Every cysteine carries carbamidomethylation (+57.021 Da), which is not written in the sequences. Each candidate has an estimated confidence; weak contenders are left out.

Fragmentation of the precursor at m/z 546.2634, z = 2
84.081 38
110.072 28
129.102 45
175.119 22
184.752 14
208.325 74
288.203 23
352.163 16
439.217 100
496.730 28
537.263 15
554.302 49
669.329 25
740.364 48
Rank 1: VDHADHELR
Match confidence: 0.99
PTMs: none; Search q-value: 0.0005; From protein: PA containing protein (RAM_04395, A0A9R0U696); Protein positions: 180-188; Species: Amycolatopsis mediterranei; Order taken from the database: H6-E7
Annotation:
110.072: immonium H
175.119: y1
288.203: y2
352.163: b3
439.217: y7²⁺
496.730: y8²⁺
537.263: prec-H2O²⁺
554.302: y4
669.329: y5
740.364: y6

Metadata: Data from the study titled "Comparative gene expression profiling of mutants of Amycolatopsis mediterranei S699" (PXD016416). Sample source (organism): Amycolatopsis mediterranei S699. Sample details: material: cells. Peptides were produced with trypsin as the protease. What were the spectra measured on? Q Exactive.